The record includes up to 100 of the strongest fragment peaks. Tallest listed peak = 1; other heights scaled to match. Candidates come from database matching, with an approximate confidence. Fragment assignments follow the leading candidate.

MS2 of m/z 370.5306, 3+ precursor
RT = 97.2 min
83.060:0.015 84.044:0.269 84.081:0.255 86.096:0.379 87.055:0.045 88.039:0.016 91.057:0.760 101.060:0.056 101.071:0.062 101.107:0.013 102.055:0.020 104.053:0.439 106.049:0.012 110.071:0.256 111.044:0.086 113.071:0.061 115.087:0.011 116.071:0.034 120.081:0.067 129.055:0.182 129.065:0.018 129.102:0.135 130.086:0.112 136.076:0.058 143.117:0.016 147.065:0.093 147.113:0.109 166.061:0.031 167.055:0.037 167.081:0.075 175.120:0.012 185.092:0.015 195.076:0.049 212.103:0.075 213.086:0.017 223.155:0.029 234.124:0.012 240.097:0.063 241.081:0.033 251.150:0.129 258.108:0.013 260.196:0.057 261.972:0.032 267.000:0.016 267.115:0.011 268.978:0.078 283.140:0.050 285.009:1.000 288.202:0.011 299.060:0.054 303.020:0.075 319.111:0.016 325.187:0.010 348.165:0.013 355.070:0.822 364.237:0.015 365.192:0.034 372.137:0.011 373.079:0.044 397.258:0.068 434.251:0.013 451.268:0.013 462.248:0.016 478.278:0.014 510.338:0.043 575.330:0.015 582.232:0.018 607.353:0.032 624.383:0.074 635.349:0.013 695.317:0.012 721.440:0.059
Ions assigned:
84.044	E-18 immonium
84.081	K-17 immonium
86.096	L/I immonium
87.055	N immonium
101.071	a1
101.107	K immonium
102.055	E immonium
104.053	M immonium
110.071	H immonium
129.102	y1-18
130.086	y1-17
147.113	y1
240.097	b2-18
241.081	b2-17
258.108	b2
260.196	y2
325.187	internal PNL
364.237	internal LHL
365.192	internal NLH
397.258	y3
462.248	internal PNLH
478.278	internal NLHL
510.338	y4
575.330	internal PNLHL
582.232	b5-18
607.353	y5-17
624.383	y5
695.317	b6-18
721.440	y6
Putative peptide: QEMPNLHLK - almost certain, 99%
Modifications: none; Chemical formula: C48H80N14O14S; Monoisotopic mass: 1108.5699 Da; Mass error: +0.1 ppm; Share of listed intensity explained: 39%; Bonds covered: 7 of 8; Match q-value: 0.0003; Stretches of unproven order: Q1-E2

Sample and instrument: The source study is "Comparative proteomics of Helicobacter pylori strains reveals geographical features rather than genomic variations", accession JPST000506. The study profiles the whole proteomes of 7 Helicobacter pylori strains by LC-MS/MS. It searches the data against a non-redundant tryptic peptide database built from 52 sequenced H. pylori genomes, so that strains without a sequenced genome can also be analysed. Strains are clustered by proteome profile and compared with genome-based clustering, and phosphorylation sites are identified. The sample: organism: Helicobacter pylori. Digestion was done with trypsin.